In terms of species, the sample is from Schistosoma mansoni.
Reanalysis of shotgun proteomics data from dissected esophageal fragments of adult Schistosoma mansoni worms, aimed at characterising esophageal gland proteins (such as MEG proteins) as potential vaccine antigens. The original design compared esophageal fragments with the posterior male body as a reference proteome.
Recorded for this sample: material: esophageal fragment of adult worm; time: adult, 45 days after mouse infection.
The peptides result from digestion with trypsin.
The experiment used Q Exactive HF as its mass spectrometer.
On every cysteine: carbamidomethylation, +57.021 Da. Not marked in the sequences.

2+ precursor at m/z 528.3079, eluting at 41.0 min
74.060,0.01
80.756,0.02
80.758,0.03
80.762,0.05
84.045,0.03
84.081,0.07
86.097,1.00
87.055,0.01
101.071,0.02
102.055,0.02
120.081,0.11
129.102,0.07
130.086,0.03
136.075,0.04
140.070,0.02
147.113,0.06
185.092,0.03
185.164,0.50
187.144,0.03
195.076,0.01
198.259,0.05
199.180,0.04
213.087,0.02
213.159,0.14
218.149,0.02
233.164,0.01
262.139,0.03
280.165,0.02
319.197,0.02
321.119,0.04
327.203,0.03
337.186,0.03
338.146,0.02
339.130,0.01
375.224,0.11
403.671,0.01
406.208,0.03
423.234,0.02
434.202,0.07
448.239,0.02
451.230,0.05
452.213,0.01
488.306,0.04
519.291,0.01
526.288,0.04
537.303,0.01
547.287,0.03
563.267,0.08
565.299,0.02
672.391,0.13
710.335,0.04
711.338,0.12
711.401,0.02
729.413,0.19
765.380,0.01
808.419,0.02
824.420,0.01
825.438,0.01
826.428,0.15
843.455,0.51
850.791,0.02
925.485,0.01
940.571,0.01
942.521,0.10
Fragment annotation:
| m/z | ion |
|---|---|
| 147.113 | y1 |
| 262.139 | y2 |
| 375.224 | y3 |
| 488.306 | y4 |
| 672.391 | y6 |
| 729.413 | y7 |
| 843.455 | y8 |
| 942.521 | y9 |
| 213.159 | b2 |
| 327.203 | b3 |
| 129.102 | y1-H2O |
| 130.086 | y1-NH3 |
| 711.401 | y7-H2O |
| 825.438 | y8-H2O |
| 826.428 | y8-NH3 |
| 185.164 | a2 |
| 185.092 | internal-PS |
| 526.288 | internal-PSILD |
| 84.081 | immonium K-NH3 |
| 86.097 | immonium L/I |
| 87.055 | immonium N |
Shortlist:
* IVNGPSILDK: near certain, 99%
Formula: C47H82N12O15
Calculated mass: 1054.6023 Da
Error: -1.0 ppm
Intensity explained: 72%
Cleavages seen: 8 of 9
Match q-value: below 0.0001
Protein match: Vesicle-fusing ATPase (G4VMW9)
Taxon: Schistosoma mansoni
Observed mass: 1054.601 Da
Order not shown by the fragments: P5-S6
Probably mixed in: ETLFDETAK [z=2] - y2 218.149, y3 319.197, y4 448.239, y5 563.267, y6 710.335